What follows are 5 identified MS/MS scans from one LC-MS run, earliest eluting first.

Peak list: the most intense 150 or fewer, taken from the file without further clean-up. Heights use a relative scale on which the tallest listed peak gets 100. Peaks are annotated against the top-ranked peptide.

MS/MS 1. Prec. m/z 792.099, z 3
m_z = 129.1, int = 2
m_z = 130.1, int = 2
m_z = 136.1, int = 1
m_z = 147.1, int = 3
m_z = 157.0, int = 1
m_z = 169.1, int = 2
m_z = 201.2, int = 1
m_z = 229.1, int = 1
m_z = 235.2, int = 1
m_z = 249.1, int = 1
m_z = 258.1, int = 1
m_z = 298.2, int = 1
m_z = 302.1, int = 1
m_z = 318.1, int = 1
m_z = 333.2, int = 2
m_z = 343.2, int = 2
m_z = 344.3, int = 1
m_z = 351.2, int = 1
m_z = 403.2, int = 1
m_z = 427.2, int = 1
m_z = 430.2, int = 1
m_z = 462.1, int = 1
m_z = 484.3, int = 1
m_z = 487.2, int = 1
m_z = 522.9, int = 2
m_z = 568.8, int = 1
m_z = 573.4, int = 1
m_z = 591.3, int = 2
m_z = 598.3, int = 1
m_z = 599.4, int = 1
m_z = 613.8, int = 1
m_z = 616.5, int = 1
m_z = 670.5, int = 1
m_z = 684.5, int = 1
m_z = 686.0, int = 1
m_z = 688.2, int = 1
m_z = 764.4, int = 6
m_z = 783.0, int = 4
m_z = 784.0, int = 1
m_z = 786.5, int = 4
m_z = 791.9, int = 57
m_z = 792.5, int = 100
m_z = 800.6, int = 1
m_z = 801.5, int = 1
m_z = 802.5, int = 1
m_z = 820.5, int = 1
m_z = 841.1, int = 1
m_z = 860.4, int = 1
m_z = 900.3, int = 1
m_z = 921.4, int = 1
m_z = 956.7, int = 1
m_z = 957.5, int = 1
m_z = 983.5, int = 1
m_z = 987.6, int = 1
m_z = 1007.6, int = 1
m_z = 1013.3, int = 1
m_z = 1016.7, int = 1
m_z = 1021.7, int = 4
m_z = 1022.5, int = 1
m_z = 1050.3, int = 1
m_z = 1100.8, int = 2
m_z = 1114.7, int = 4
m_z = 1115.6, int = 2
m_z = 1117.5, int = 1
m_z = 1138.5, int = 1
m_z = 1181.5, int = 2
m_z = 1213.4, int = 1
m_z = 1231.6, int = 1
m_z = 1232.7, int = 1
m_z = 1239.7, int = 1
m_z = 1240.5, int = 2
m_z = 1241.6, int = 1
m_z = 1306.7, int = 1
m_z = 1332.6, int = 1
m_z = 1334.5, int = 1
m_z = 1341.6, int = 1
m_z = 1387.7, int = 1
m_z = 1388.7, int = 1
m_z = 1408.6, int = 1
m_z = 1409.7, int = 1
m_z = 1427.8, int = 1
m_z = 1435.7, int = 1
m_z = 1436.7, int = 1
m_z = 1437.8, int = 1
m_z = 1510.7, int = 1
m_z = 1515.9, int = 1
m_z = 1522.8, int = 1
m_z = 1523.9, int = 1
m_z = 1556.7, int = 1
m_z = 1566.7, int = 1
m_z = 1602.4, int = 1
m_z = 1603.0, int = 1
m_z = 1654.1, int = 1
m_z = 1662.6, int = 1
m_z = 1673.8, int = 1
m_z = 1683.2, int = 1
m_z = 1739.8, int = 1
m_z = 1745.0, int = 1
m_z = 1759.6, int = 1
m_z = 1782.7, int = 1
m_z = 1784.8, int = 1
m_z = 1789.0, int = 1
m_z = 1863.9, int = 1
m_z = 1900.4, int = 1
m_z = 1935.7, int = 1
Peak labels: 147.1 [y1] | 258.1 [y2-H2O] | 333.2 [y3] | 351.2 [b6 2+] | 430.2 [b8 2+] | 462.1 [y4] | 522.9 [b10 2+] | 573.4 [b5] | 613.8 [b12-H2O 2+] | 616.5 [y12 2+] | 684.5 [b6-NH3] | 921.4 [b18 2+] | 987.6 [b9] | 1021.7 [b20 2+] | 1050.3 [b21 2+] | 1100.8 [y22-H2O 2+] | 1114.7 [b22 2+] | 1231.6 [y12] | 1232.7 [y12 iso1] | 1387.7 [y14] | 1388.7 [y14 iso1] | 1515.9 [y15]
Match: RVAVFQASQGVTALRSGLAEGEK (prob. 99%)
Measured neutral mass: 2373.275 Da

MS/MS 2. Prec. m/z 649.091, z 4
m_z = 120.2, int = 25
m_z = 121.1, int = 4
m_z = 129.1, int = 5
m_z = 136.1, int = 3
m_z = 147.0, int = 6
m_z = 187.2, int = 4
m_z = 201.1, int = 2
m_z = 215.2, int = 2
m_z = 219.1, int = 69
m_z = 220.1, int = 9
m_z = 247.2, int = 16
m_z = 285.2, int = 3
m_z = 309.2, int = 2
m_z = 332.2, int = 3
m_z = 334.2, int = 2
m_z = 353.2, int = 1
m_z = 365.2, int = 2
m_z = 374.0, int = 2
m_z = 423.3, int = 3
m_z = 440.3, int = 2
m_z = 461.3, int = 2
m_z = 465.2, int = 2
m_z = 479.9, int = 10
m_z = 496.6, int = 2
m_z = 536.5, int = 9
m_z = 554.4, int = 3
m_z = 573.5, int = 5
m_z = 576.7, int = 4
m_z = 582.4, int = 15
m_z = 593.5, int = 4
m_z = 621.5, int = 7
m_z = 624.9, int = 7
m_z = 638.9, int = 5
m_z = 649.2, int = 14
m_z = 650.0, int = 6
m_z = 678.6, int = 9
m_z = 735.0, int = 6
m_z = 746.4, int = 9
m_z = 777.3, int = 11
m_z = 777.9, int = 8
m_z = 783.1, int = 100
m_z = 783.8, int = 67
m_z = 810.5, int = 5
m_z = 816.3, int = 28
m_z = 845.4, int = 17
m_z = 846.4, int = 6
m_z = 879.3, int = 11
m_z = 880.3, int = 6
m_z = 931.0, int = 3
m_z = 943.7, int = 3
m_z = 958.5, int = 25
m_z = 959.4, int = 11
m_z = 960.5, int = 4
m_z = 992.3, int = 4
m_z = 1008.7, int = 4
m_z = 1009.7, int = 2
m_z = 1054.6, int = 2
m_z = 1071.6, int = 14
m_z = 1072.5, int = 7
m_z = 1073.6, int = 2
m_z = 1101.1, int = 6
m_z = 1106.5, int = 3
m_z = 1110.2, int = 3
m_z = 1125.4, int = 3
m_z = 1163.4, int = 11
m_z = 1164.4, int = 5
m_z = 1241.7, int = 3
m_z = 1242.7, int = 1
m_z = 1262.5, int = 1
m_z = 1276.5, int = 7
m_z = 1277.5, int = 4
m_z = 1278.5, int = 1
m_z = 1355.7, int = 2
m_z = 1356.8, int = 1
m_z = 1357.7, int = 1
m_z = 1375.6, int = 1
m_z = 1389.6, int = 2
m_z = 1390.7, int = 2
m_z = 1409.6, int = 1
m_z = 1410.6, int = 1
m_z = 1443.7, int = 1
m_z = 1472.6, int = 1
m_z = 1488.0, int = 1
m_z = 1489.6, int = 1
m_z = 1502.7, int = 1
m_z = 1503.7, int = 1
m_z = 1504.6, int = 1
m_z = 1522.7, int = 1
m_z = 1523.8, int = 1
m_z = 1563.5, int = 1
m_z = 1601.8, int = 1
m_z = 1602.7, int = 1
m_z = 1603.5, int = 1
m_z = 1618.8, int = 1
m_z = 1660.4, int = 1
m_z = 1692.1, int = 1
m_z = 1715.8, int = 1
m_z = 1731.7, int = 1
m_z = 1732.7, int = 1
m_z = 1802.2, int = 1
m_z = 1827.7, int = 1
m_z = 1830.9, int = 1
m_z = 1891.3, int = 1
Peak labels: 120.2 [imm F] | 129.1 [y1-H2O] | 136.1 [imm Y] | 147.0 [y1] | 219.1 [a2] | 247.2 [b2] | 332.2 [y3] | 334.2 [b3] | 423.3 [y7 2+] | 479.9 [y8 2+] | 536.5 [y9 2+] | 621.5 [y11 2+] | 678.6 [y12 2+] | 735.0 [y13 2+] | 746.4 [y6] | 783.1 [y21 3+] | 816.3 [y22 3+ or b22 3+] | 845.4 [y7] | 846.4 [y7 iso1] | 931.0 [y17 2+] | 958.5 [y8] | 959.4 [y8 iso1] | 992.3 [b9-H2O] | 1071.6 [y9] | 1072.5 [y9 iso1] | 1125.4 [b10] | 1241.7 [y11] | 1242.7 [y11 iso1] | 1355.7 [y12] | 1356.8 [y12 iso1] | 1409.6 [b13] | 1522.7 [b14]
Match: FVSNERGGYDINGLILVEREGQK (prob. 99%)
Measured neutral mass: 2592.335 Da

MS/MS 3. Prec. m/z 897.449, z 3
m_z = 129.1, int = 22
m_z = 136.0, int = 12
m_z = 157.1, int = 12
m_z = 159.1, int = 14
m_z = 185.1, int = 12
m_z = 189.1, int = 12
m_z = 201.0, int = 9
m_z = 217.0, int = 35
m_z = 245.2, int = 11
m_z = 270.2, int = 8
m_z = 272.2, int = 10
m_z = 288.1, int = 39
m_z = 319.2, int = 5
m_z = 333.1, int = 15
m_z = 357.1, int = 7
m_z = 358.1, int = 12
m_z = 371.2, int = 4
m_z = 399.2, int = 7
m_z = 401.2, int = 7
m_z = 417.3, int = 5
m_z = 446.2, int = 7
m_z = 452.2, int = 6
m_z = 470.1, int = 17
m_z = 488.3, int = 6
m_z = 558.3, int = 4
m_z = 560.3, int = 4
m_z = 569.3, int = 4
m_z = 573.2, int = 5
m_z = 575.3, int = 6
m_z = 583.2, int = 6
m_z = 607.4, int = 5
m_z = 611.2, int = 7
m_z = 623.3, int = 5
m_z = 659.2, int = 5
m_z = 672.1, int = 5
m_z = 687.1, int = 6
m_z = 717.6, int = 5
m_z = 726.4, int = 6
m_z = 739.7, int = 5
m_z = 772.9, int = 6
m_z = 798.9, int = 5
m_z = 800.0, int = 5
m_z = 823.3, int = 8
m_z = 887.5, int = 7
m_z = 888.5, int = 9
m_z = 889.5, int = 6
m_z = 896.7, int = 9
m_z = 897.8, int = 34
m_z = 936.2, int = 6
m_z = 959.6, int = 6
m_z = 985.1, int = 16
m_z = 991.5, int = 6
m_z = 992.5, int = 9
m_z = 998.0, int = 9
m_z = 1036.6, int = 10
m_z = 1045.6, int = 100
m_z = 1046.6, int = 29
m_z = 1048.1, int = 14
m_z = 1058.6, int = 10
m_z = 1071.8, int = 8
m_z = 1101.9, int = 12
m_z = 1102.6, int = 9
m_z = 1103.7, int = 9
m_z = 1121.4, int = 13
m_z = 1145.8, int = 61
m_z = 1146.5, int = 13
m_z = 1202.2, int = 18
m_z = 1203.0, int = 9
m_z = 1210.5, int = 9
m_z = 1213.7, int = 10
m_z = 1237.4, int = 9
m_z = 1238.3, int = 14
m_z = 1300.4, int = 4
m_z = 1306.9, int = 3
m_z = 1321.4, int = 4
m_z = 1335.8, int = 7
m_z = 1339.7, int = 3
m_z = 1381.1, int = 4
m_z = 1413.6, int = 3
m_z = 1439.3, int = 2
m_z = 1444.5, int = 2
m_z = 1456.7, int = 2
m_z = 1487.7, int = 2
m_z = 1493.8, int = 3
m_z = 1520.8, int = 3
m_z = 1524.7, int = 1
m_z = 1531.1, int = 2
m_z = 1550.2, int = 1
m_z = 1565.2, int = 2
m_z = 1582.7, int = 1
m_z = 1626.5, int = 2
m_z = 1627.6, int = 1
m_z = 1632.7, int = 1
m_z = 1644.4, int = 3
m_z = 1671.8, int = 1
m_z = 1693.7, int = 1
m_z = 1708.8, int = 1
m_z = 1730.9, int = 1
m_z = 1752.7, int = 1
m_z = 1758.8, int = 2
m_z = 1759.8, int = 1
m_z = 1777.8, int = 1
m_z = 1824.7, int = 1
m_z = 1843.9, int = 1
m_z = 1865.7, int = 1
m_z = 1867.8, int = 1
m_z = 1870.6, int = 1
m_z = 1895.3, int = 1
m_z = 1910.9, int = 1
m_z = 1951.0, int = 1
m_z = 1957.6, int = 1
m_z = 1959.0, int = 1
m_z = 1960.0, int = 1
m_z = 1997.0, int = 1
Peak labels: 129.1 [y1-H2O] | 159.1 [imm W] | 189.1 [a2] | 201.0 [b4 2+] | 217.0 [b2] | 270.2 [b3-H2O] | 288.1 [b3] | 333.1 [y2] | 401.2 [b4] | 446.2 [y3] | 470.1 [b5-H2O] | 488.3 [b5] | 558.3 [y4-NH3] | 573.2 [a6] | 575.3 [y4] | 583.2 [b6-H2O] | 992.5 [y8] | 1036.6 [b10-H2O or y17-H2O 2+] | 1045.6 [y17 2+] | 1058.6 [b19 2+] | 1101.9 [y18 2+] | 1121.4 [y9] | 1145.8 [y19 2+] | 1202.2 [y20 2+] | 1237.4 [y21 2+] | 1456.7 [b13]
Match: SEALSLPTVRDWTLEDSSQELWK (prob. 99%)
Protein's organism: Mus musculus | Measured neutral mass: 2689.325 Da

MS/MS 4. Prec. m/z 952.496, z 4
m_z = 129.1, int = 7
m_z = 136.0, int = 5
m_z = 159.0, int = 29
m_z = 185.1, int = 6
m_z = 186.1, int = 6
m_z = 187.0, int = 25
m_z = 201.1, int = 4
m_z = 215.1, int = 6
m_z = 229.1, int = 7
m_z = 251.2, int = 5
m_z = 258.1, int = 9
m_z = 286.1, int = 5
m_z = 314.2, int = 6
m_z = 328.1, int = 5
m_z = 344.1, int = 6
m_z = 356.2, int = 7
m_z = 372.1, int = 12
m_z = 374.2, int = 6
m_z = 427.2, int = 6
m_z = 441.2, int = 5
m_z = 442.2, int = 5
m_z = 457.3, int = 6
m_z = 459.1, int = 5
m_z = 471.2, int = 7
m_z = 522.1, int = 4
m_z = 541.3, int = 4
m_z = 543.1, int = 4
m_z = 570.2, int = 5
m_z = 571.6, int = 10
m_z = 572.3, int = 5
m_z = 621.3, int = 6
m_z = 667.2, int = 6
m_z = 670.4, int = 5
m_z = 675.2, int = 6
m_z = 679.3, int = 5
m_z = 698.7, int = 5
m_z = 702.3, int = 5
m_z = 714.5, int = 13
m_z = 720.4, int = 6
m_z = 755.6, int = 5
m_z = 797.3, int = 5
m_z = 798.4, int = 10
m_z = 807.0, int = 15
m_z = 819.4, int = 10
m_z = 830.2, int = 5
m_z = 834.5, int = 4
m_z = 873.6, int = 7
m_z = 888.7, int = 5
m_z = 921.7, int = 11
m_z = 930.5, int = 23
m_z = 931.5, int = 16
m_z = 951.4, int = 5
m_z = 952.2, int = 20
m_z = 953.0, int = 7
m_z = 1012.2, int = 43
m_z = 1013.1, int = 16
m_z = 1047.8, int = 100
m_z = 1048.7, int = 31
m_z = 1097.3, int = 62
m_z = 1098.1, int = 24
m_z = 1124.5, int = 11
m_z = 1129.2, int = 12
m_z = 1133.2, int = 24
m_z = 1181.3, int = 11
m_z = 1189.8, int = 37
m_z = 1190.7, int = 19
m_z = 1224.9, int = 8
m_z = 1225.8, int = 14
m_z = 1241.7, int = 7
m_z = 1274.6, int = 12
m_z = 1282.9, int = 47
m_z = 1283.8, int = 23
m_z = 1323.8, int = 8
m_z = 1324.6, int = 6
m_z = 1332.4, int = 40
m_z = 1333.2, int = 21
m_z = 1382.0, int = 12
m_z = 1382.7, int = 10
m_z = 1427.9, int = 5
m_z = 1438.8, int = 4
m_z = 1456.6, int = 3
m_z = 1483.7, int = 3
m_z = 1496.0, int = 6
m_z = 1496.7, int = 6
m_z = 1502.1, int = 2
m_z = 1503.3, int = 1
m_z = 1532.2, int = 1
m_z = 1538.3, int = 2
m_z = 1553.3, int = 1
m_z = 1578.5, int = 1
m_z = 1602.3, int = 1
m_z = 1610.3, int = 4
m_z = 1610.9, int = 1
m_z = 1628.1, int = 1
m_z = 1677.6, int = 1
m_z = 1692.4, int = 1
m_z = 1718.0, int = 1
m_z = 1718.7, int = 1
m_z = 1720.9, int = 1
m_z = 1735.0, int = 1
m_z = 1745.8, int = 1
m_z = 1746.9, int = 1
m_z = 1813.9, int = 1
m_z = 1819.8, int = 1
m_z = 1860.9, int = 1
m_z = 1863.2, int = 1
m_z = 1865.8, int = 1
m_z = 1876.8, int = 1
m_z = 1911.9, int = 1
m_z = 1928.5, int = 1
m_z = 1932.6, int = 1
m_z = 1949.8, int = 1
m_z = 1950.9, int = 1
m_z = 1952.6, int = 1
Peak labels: 129.1 [y1-H2O] | 136.0 [imm Y] | 159.0 [a2] | 187.0 [b2] | 229.1 [y2-NH3] | 258.1 [b3] | 344.1 [a4] | 356.2 [y3-H2O] | 372.1 [b4] | 374.2 [y3] | 441.2 [b5-H2O] | 459.1 [b5] | 570.2 [b6-NH3] | 675.2 [y18 3+] | 679.3 [y12 2+] | 714.5 [y6] | 830.2 [y15 2+] | 873.6 [y16 2+] | 930.5 [y17 2+] | 1012.2 [y18 2+] | 1047.8 [y19 2+] | 1097.3 [y20 2+] | 1225.8 [b24 2+] | 1438.8 [y13-H2O] | 1496.7 [b15-NH3]
Match: SVANSQSIDLVVDANTVAYNSSDVKDITADVLKQVK (prob. 90%)
Measured neutral mass: 3805.955 Da

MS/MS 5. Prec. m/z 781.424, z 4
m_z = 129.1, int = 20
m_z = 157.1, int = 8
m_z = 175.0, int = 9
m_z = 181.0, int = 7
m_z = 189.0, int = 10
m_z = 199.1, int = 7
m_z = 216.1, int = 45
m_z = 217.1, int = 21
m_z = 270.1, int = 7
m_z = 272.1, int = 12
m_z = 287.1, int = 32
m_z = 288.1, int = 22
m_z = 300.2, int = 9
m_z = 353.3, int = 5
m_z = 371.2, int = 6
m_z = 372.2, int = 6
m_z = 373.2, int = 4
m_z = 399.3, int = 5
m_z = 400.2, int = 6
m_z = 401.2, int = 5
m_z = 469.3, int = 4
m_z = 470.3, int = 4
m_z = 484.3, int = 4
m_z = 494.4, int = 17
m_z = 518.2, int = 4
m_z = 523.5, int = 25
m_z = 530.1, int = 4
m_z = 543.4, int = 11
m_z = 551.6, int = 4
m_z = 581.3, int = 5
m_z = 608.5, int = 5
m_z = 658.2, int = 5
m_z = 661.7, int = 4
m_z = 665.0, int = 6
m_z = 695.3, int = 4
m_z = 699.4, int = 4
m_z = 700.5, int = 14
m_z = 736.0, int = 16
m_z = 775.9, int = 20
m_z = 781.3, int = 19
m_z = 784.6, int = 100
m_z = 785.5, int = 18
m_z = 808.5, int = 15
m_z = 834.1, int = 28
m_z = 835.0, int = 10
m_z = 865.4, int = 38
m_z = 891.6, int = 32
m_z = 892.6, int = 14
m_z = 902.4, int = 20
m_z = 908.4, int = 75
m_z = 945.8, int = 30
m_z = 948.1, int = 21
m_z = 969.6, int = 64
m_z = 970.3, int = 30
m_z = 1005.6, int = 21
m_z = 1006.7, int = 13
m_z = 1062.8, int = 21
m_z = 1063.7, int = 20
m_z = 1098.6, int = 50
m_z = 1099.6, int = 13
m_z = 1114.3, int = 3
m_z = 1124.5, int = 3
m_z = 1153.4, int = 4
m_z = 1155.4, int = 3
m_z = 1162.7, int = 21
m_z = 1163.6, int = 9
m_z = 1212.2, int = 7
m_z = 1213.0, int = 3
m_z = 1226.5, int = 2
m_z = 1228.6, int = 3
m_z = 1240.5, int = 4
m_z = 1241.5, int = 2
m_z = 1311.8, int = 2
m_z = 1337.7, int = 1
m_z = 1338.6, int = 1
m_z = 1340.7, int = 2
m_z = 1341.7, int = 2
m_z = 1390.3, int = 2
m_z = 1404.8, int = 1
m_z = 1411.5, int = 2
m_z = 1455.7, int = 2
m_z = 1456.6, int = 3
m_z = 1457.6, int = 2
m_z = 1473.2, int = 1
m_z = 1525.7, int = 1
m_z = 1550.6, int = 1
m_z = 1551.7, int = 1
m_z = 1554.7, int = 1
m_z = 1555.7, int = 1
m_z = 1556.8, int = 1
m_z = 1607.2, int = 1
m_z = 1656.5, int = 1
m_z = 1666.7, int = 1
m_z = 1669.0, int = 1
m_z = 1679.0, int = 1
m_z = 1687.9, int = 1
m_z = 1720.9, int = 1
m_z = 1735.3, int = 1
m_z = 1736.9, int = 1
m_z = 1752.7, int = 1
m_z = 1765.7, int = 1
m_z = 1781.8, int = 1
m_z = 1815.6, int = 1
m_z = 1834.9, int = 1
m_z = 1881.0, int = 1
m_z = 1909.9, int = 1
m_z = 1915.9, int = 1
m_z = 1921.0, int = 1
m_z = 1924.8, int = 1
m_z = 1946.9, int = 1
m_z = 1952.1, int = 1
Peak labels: 157.1 [y1-H2O] | 175.0 [y1] | 199.1 [b2-NH3] | 216.1 [b2] | 270.1 [b3-NH3] | 272.1 [y4 2+] | 287.1 [b3] | 372.2 [a4] | 400.2 [b4] | 543.4 [y4] | 699.4 [b7] | 775.9 [y21 3+] | 865.4 [y24 3+] | 908.4 [b9-H2O or y25 3+] | 969.6 [a10] | 970.3 [y27 3+] | 1098.6 [y20 2+] | 1226.5 [b12] | 1455.7 [y13-NH3]
Match: SQAIEGLVKANDIDVPSALIDSEVDVLRR (prob. 99%)
Measured neutral mass: 3121.667 Da

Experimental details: Digested with trypsin. MS/MS on Orbitrap Fusion, fragmentation by HCD. Fragment tolerance: 0.5 m/z.